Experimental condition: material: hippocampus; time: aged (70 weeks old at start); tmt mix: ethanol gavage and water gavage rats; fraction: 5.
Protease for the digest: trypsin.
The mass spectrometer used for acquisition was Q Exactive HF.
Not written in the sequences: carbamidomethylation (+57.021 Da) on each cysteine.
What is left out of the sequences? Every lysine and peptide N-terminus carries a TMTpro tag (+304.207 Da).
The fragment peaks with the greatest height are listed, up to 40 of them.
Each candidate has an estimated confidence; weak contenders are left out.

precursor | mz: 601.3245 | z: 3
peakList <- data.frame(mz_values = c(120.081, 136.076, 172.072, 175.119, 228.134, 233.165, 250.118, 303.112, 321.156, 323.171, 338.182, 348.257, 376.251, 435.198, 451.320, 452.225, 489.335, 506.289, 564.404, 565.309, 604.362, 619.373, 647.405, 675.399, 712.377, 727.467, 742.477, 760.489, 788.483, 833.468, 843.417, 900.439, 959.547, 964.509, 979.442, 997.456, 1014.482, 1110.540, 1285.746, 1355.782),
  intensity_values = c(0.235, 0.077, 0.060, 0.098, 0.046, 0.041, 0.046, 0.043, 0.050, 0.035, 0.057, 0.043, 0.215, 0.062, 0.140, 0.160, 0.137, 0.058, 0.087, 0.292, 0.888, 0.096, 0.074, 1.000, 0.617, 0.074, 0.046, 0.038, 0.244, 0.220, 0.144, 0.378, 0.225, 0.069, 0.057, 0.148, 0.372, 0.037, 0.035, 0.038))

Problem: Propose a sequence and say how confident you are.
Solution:
1. AIDALNGMFLNYR, almost certain

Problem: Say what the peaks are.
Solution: 120.08 imm. F, 136.08 imm. Y, 172.07 internal NG, 175.12 y1, 228.13 internal LN, 303.11 internal NGM, 321.16 y2-NH3, 338.18 y2, 348.26 a1, 376.25 b1, 435.20 y3-NH3, 452.23 y3, 489.34 b2, 565.31 y4, 604.36 b3, 647.41 a4, 675.40 b4, 712.38 y5, 760.49 a5, 788.48 b5, 843.42 y6, 900.44 y7, 959.55 b7, 997.46 y8-NH3, 1014.48 y8, 1110.54 y9-NH3

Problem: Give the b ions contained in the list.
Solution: b1, b2, b3, b4, b5 and b7.

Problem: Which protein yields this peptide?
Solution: Poly(A) binding protein, cytoplasmic 1-like 2A (Pabpc1l2b, A0A8I5ZSJ2), residues 471 to 483.

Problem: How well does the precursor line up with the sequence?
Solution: The calculated m/z comes out at 601.3245, for an error of 0.0 ppm.